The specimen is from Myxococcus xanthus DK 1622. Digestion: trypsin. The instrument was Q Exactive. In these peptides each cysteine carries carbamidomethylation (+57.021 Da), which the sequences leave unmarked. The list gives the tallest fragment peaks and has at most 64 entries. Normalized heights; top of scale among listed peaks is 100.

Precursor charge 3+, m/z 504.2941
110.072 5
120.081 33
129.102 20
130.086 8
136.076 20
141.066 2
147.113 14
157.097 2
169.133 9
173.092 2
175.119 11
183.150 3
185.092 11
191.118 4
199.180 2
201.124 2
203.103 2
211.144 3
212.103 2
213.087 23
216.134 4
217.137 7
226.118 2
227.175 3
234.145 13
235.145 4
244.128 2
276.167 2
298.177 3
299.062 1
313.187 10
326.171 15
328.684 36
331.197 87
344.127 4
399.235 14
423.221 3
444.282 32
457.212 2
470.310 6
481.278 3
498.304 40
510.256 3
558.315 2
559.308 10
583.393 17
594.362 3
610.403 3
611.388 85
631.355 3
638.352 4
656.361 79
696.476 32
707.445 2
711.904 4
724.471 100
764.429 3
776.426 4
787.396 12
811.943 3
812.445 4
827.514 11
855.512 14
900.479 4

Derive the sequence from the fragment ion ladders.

Neutral mass 1509.860 Da (precursor m/z 504.2941, 3+).

y ladder as read from the C-terminus, with water plus a proton (19.018) as the base:
y1 147.113: +128.095 = K
y2 234.145: +87.032 = S
y3 331.197: +97.052 = P
y4 444.282: +113.085 = L/I
y5 559.308: +115.026 = D
y6 656.361: +97.053 = P
y7 787.396: +131.035 = M
y8 900.479: +113.083 = L/I
Subtract the last y ion from the whole peptide (MH+): 610.39 = an unassigned stretch

Start at 1.007 (a proton) and follow the b series from the N-terminus:
b(n) 399.235: +398.228 = an unassigned stretch
b(n) 498.304: +99.069 = V
b(n) 611.388: +113.084 = L/I
b(n) 724.471: +113.083 = L/I
b(n) 855.512: +131.041 = M

Reading, N- to C-terminus: [398.228 Da]VLLMPDLPSK (unresolved stretches are given as masses). I and L are not distinguished.

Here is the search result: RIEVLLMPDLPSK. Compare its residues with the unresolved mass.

398.228 = RIE (calculated 398.228)
The peptide's calculated mass is 1509.859 Da.

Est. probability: 99%
Ions assigned: y1-H2O at 129.10 | y1-NH3 at 130.09 | y1 at 147.11 | y3-H2O^2 at 157.10 | int LP-CO at 183.15 | int PS at 185.09 | b3-H2O^2 at 191.12 | int LL-CO at 199.18 | int LP at 211.14 | int PD at 213.09 | y2-H2O at 216.13 | int LL at 227.18 | y2 at 234.15 | int LPS at 298.18 | y3-H2O at 313.19 | int PDL at 326.17 | y6^2 at 328.68 | y3 at 331.20 | int MPD at 344.13 | b3 at 399.24 | int PDLP at 423.22 | y4 at 444.28 | int LMPD at 457.21 | a4 at 470.31 | b4-NH3 at 481.28 | b4 at 498.30 | int PDLPS at 510.26 | y5 at 559.31 | a5 at 583.39 | b5-NH3 at 594.36 | b5 at 611.39 | y6-H2O at 638.35 | y6 at 656.36 | a6 at 696.48 | b6-NH3 at 707.45 | b6 at 724.47 | y7 at 787.40 | a7 at 827.51 | b7 at 855.51 | y8 at 900.48